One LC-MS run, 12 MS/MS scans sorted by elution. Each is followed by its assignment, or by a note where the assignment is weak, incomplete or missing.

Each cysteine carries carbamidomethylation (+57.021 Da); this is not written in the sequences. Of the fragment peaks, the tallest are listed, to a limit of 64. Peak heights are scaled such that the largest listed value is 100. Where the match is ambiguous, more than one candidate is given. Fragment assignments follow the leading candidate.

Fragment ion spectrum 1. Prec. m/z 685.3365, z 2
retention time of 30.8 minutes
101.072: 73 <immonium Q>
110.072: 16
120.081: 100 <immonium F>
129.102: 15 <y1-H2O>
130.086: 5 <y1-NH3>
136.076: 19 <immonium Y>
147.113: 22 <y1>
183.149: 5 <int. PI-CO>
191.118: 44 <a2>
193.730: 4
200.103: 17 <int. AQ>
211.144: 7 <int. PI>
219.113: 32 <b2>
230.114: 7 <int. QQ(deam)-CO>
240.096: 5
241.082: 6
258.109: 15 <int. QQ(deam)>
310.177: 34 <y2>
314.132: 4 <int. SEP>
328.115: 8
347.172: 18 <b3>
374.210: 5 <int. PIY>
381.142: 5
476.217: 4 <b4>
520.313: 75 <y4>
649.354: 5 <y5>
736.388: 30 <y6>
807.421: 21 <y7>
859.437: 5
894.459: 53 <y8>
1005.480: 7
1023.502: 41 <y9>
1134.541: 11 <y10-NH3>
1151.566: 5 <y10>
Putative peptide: FAQQ(deam)SASEPIYK
Posterior probability: 99%
PTMs: deamidation on Q4
Monoisotopic mass: 1368.6561 Da
Error: +1.7 ppm

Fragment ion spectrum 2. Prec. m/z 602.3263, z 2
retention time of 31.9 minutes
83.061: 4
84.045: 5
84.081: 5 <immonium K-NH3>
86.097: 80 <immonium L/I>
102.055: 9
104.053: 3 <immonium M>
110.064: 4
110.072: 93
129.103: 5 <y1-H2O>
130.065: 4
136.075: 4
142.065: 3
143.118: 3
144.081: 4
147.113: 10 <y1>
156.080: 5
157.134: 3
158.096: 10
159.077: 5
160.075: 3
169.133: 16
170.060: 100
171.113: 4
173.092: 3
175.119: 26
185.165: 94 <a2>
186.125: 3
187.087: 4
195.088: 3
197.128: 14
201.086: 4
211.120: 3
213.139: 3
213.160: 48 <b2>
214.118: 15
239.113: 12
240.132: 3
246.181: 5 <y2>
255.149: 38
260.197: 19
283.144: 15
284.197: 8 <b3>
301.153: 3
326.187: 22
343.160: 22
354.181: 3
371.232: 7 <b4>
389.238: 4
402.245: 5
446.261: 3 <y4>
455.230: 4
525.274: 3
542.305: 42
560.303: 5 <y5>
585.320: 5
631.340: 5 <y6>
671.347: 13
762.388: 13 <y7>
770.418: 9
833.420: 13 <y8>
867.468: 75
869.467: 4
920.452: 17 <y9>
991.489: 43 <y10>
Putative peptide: LVASAMANAQ(deam)VK
Posterior probability: 90%
Alternative assignments: LVASAMAN(deam)AQVK - 5%
Localization is not certain.
PTMs: deamidation on Q10
Monoisotopic mass: 1202.6329 Da
Error: +4.3 ppm

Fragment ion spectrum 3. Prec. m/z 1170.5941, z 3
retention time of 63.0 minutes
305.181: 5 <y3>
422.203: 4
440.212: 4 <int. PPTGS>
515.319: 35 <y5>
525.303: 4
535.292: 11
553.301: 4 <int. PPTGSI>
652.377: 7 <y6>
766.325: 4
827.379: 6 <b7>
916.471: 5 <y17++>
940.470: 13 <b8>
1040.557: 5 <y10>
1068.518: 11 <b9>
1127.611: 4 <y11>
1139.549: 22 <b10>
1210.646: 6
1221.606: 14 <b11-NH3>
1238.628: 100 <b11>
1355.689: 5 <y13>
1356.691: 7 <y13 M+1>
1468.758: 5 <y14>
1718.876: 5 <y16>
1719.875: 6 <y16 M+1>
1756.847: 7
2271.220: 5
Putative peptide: HGIYNQNLQAVPPTGSISYINNSTSSIHPIASK as its M+1 isotope
Posterior probability: 50%
Alternative assignments: HGIYNQNLQAVPPTGSISYINN(deam)STSSIHPIASK - 15%; HGIYNQNLQAVPPTGSISYIN(deam)NSTSSIHPIASK - 5%

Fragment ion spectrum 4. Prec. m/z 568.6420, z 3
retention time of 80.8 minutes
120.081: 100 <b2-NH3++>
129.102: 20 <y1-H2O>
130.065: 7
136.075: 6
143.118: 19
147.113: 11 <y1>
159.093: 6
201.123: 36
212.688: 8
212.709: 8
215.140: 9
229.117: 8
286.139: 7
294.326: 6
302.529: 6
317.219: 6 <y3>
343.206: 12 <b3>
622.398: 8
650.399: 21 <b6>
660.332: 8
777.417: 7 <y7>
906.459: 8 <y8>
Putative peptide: RVSPPLFESMELLGK as its M+1 isotope
Posterior probability: 90%
PTMs: none
Monoisotopic mass: 1701.9124 Da

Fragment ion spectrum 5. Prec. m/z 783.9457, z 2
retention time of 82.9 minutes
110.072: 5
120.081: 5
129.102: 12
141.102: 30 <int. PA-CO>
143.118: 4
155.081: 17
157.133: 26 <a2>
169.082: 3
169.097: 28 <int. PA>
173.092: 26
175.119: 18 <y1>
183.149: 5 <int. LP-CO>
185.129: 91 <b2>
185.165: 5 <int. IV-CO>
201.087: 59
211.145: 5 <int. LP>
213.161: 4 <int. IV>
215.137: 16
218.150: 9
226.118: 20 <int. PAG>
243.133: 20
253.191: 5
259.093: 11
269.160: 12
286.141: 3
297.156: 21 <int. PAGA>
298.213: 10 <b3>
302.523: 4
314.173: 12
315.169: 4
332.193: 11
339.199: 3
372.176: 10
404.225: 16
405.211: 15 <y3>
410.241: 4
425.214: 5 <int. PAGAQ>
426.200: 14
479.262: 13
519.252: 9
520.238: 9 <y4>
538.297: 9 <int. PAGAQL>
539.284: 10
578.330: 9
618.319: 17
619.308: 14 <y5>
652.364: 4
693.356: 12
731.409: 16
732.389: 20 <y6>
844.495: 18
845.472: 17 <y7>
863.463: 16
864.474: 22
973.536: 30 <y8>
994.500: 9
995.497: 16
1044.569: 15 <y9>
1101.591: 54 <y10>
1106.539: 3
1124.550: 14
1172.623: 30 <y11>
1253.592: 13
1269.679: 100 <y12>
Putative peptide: IALPAGAQLIVDTQ(deam)R
Posterior probability: 45%
Alternative assignments: IALPAGAQ(deam)LIVDTQR - 35%; LALPAGAQLIVDTQ(deam)R - 10%

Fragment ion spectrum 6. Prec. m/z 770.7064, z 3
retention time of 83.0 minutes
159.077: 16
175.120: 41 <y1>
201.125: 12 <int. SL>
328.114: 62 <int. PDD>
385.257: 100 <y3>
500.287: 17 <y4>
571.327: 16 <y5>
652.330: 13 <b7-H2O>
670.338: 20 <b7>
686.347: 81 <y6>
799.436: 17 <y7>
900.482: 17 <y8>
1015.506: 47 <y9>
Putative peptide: VPEGSSLPTPDDVDTLDADPLR as its M+1 isotope
Posterior probability: 90%
PTMs: none
Monoisotopic mass: 2308.1071 Da

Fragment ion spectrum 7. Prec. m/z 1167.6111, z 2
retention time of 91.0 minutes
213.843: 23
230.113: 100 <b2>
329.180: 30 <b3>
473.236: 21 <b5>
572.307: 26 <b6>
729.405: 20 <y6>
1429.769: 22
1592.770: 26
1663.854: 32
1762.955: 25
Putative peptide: TQVSGVVAYDLATGELHVFQAK as its M+1 isotope
Posterior probability: 60%

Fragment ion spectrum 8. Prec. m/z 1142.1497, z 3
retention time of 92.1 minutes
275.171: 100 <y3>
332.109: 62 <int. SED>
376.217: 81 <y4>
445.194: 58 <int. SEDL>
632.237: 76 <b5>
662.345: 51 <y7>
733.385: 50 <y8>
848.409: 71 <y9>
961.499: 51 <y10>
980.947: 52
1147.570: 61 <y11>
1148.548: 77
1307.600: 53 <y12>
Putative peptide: CEQDVDTTSDTYSEDLQQCWLDATNATGAK as its M+2 isotope
Posterior probability: 85%
PTMs: only the fixed ones
Monoisotopic mass: 3421.4198 Da

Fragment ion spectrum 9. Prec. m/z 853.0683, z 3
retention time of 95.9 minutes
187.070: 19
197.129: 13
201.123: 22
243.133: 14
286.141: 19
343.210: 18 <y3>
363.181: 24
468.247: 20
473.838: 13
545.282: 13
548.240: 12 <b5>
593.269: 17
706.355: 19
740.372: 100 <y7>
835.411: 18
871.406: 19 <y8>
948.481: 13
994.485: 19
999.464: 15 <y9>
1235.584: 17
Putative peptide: SESMLQPPYYLTM(ox)QMPGQDAPR as its M+1 isotope
Posterior probability: 50%
Alternative assignments: SESM(ox)LQPPYYLTMQMPGQDAPR as its M+1 isotope - 5%
Localization is not certain.

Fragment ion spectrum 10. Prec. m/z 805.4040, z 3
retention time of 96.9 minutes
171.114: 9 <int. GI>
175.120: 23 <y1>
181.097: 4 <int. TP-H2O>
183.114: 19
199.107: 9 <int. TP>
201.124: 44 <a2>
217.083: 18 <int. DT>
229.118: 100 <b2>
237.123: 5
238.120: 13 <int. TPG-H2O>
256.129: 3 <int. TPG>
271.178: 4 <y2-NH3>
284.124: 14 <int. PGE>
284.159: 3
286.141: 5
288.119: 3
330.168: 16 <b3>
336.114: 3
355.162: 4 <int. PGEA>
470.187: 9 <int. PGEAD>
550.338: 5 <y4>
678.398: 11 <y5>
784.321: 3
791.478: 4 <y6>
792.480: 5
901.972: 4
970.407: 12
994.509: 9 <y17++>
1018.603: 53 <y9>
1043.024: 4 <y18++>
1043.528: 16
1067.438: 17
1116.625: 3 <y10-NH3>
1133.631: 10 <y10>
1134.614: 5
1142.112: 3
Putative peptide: IDTPGEADYYRN(deam)GGILQYVLR
Posterior probability: 90%
PTMs: deamidation on N12
Monoisotopic mass: 2413.1914 Da
Error: -0.5 ppm

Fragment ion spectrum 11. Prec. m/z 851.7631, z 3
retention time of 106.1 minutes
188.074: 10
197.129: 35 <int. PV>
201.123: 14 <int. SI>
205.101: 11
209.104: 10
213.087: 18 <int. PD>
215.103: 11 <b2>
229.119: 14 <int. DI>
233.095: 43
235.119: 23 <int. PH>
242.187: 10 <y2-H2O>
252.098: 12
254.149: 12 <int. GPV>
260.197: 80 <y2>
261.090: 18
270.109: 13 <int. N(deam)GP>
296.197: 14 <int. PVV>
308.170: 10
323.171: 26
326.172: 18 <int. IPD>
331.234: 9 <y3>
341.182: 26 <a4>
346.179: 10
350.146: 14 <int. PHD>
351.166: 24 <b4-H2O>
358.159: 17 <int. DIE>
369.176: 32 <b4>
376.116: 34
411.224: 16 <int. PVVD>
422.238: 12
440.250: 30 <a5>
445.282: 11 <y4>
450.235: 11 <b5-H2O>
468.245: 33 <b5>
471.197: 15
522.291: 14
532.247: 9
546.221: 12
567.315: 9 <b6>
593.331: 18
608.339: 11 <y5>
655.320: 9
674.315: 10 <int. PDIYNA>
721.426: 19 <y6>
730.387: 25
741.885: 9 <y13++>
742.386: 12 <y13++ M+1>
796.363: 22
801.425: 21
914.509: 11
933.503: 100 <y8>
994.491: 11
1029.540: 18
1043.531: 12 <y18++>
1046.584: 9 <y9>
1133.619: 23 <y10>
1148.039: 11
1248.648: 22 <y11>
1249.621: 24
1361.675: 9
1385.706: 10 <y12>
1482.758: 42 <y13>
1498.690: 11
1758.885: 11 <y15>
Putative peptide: VN(deam)GPVVDIEFPHDSIPDIYNALK
Posterior probability: 98%
PTMs: deamidation on N2
Monoisotopic mass: 2552.2799 Da
Error: -4.9 ppm

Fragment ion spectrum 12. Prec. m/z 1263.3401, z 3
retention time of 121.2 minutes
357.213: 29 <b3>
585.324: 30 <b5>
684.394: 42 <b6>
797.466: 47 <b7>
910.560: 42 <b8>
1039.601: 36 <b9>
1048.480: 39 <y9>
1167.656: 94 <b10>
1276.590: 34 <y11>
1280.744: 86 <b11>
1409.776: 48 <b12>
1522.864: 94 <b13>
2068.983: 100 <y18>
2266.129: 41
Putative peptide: DKLVEVLLEQIEIPVPPQLIEDEVHNHLEGEGR as its M+1 isotope
Posterior probability: 90%
PTMs: none
Monoisotopic mass: 3785.9840 Da

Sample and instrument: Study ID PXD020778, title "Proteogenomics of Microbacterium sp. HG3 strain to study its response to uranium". The specimen is from Microbacterium sp. Experimental condition: strain: HG3. Enzymatic digestion was performed using trypsin. The instrument used was Q Exactive HF.